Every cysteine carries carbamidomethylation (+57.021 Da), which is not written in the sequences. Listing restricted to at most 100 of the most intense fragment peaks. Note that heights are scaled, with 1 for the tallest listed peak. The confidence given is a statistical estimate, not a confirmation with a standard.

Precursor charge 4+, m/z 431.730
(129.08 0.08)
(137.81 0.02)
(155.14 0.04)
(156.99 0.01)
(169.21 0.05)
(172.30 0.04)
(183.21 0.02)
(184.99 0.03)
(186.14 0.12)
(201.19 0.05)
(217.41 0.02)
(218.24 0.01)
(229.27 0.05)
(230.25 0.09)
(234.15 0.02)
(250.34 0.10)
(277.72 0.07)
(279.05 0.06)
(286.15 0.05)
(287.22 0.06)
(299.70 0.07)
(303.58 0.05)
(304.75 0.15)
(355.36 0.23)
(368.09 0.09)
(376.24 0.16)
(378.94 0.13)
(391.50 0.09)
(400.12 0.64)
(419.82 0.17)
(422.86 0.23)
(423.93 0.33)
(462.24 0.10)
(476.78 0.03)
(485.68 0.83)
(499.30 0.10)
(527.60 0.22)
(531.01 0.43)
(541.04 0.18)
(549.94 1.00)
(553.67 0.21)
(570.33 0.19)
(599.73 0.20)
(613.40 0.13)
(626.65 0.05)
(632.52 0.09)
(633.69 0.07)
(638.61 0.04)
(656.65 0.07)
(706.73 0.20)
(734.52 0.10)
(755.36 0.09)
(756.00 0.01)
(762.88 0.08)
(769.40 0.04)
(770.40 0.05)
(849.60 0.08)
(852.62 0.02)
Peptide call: (+26.02)-TKDGVVEITGKHEER (prob. 0.70)
Neutral mass: 1722.891 Da
Matched peaks: 129.08 -> b2^2 | 186.14 -> b3^2 | 287.22 -> y2-NH3 | 400.12 -> y10^3 | 419.82 -> y7-H2O^2 | 485.68 -> y8^2 or b9^2 | 499.30 -> a5 | 541.04 -> y9-H2O^2 | 549.94 -> y9^2 | 570.33 -> y4 | 599.73 -> y10^2 | 755.36 -> y6 or b7

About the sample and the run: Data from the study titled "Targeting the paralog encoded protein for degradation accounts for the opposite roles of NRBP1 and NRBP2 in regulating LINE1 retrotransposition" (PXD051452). Organism of origin: Homo sapiens. The sample: strain: MCF-7; material: cells; extract: immunoprecipitate, in-gel trypsin digest. Enzyme: trypsin. Fragment masses are of low resolution, good to about 0.5 m/z.